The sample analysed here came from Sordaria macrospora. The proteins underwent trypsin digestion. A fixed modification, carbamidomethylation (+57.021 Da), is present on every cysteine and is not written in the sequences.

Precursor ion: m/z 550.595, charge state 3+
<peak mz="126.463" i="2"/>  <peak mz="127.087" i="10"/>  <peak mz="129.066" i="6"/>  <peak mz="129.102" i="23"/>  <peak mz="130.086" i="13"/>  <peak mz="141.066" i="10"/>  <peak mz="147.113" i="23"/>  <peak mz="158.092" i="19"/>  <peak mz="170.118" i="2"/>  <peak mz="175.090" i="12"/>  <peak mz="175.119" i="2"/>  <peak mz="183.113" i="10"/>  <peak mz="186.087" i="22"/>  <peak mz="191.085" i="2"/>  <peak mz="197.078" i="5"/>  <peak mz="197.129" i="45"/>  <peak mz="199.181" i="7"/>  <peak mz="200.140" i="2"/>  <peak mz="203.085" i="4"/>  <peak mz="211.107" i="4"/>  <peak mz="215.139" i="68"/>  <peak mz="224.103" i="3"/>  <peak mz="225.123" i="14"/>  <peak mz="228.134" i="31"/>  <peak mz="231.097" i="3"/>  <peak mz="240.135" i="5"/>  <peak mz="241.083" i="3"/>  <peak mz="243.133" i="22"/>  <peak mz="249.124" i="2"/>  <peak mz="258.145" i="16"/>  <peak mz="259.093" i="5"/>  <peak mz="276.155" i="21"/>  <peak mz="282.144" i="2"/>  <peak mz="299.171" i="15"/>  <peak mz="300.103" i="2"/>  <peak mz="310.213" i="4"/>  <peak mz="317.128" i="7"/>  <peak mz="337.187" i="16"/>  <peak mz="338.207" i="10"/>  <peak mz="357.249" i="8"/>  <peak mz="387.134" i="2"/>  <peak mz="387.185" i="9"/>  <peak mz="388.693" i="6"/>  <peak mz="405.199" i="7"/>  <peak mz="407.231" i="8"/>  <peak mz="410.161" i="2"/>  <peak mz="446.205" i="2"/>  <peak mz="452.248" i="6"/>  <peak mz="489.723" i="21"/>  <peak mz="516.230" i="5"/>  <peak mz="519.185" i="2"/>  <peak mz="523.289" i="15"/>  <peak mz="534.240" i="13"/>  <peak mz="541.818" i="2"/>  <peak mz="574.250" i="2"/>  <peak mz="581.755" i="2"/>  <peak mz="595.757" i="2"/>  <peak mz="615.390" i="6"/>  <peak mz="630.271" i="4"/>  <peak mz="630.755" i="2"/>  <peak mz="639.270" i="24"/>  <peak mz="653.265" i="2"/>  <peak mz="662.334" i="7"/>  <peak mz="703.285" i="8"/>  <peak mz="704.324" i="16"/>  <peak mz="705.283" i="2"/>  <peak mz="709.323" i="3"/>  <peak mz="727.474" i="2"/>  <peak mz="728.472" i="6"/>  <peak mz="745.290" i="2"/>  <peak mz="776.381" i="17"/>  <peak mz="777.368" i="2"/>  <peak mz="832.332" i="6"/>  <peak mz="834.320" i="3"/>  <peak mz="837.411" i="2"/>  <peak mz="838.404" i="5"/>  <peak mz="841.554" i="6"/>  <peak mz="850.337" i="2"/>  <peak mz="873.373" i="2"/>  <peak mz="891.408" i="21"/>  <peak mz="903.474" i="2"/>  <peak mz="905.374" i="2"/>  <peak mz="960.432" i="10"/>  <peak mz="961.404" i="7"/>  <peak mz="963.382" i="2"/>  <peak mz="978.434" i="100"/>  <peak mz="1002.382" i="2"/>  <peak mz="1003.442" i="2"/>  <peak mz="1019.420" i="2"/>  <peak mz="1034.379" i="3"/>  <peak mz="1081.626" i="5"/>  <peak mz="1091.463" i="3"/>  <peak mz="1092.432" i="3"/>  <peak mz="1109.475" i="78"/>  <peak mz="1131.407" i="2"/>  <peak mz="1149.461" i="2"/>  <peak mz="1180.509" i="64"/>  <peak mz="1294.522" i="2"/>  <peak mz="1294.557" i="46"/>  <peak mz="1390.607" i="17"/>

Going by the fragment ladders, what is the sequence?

The uncharged mass of the precursor at m/z 550.595 (3+) is 1648.763 Da.

y series | from C-terminus | start H2O + H+ (19.018):
y1 147.113: +128.095 = K
y2 276.155: +129.042 = E
y3 405.199: +129.044 = E
y4 534.240: +129.041 = E
y5 662.334: +128.094 = K
y6 776.381: +114.047 = N
y7 891.408: +115.027 = D
y8 978.434: +87.026 = S
y9 1109.475: +131.041 = M
y10 1180.509: +71.034 = A
y11 1294.557: +114.048 = N
Subtract the last y ion from the whole peptide (MH+): 355.21 = unidentified residues

So far the sequence reads <gap 355.21>NAMSDNKEEEK, with masses in place of the unread parts.

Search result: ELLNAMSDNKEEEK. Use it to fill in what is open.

ELL weighs 355.211, for the gap of 355.21.
The peptide's calculated mass is 1648.761 Da.

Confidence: 99%
Annotation: y1 147.11; y2 276.16; y3 405.20; y4 534.24; y5 662.33; y6 776.38; y6++ 388.69; y7 891.41; y7++ 446.21; y8 978.43; y8++ 489.72; y9 1109.48; y10 1180.51; y11 1294.56; y12++ 704.32; b2 243.13; y1-H2O 129.10; y1-NH3 130.09; y2-H2O 258.15; y3-H2O 387.19; y4-H2O 516.23; y8-H2O 960.43; y8-NH3 961.40; y9-H2O 1091.46; y10-H2O++ 581.76; y11-NH3++ 639.27; y12-NH3 1390.61; b2-H2O 225.12; b3-H2O 338.21; b4-H2O 452.25; b5-H2O 523.29; a2 215.14; internal-NA-CO 158.09; internal-AM-CO 175.09; internal-NA 186.09; internal-LN-CO 200.14; internal-AM 203.09; internal-LN 228.13; internal-EE-CO 231.10; internal-EE-H2O 241.08; internal-EE 259.09; internal-LNA 299.17; internal-NAM 317.13